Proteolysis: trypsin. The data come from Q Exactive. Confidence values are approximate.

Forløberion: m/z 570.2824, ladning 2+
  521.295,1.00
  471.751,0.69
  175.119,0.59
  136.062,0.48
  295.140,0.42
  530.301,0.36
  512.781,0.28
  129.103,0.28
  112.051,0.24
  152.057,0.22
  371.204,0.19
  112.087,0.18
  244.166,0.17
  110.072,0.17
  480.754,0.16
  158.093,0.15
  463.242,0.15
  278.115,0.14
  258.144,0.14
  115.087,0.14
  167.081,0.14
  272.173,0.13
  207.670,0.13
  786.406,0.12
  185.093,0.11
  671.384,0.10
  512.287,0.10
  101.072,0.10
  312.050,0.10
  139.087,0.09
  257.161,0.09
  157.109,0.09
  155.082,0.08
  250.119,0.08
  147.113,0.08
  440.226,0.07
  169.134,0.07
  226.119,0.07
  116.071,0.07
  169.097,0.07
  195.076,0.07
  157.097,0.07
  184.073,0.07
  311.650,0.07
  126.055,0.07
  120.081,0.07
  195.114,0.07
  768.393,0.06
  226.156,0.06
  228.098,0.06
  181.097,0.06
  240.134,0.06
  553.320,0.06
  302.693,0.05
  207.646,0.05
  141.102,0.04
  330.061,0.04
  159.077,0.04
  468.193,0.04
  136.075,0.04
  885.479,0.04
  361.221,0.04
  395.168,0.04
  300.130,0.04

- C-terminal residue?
  Arginine, symbol R.

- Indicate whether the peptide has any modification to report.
  Yes, it has phosphorylation on S4.

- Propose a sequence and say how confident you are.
  RVDS[+79.9663]IQSVR
Probability correct: 0.95

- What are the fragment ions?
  [(175.119, "y1 +R"), (361.221, "y3 +SV"), (371.204, "b3 +RVD"), (157.109, "y1-18"), (158.093, "y1-17"), (257.161, "y2-17"), (671.384, "y6-98"), (786.406, "y7-98"), (885.479, "y8-98"), (440.226, "b4-98"), (553.320, "b5-98"), (768.393, "b7-98"), (521.295, "p-98(2+)"), (101.072, "immonium Q"), (112.087, "immonium R-17")]

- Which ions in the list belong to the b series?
  b3.

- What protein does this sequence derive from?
  C2 domain-containing protein (ham-10, Q7RUV0), residues 14 to 22.